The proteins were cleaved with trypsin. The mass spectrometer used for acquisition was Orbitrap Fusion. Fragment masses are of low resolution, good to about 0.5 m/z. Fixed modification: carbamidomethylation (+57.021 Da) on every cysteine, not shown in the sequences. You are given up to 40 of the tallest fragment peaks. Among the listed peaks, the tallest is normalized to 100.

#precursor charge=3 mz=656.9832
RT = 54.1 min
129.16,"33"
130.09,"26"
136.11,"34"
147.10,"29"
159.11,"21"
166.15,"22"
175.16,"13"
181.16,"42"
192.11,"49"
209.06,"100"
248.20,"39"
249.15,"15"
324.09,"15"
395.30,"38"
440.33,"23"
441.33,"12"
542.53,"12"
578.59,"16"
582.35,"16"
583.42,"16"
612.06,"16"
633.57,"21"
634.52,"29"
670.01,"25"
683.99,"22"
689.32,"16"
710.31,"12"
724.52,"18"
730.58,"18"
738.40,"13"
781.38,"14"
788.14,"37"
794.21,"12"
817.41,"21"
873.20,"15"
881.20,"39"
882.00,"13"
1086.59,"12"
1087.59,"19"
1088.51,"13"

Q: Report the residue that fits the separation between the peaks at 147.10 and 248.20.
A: Observed difference: 101.10. Matching residue: threonine (T). Residue mass: 101.05.

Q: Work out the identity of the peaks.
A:
129.16: y1-H2O
147.10: y1
159.11: imm(W)
181.16: a2
209.06: b2
248.20: y2
395.30: y3
633.57: y14³⁺
670.01: b10²⁺
730.58: y11²⁺
738.40: b11²⁺
788.14: y12²⁺ or b12²⁺
817.41: y6
881.20: y13²⁺
1086.59: y8

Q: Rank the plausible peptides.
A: AHWDDEELRWHVFTK, almost certain, 99%

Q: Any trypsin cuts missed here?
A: Yes, 1: after R9.

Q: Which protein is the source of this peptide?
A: Monooxygenase (MSMEG_1030, A0QR91), residues 112 to 126 (not unique: other genes encoding it, 1).